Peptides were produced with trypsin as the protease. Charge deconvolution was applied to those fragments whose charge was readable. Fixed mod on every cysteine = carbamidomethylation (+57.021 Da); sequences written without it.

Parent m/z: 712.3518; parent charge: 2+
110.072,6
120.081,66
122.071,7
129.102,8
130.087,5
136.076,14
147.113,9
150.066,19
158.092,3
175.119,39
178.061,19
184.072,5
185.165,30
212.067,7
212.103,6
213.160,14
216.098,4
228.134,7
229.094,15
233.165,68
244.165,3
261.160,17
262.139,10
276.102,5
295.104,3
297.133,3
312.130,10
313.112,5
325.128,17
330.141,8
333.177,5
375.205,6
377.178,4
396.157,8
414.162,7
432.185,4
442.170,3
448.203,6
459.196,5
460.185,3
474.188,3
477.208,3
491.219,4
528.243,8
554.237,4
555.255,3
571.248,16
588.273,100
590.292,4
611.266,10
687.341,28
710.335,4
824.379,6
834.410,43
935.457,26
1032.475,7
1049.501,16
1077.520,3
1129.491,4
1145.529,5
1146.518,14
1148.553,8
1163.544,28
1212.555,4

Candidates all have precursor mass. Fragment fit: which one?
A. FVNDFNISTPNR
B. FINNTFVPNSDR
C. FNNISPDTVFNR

Choice B (FINNTFVPNSDR). How many b and y ions does each candidate match? 1 for A, 12 for B and 2 for C.

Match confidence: 99%
Assigned peaks:
- immonium F, 120.081
- y1-NH3, 158.092
- y1, 175.119
- internal-PN, 212.103
- internal-NT, 216.098
- internal-IN, 228.134
- internal-NN, 229.094
- a2, 233.165
- b2, 261.160
- internal-NNT-H2O, 312.130
- internal-NNT, 330.141
- b3, 375.205
- y3, 377.178
- internal-PNSD, 414.162
- internal-NNTF, 477.208
- y4, 491.219
- y5-NH3, 571.248
- y5, 588.273
- b5, 590.292
- y6, 687.341
- y7, 834.410
- y8, 935.457
- y9-NH3, 1032.475
- y9, 1049.501
- y10-H2O, 1145.529
- y10-NH3, 1146.518
- y10, 1163.544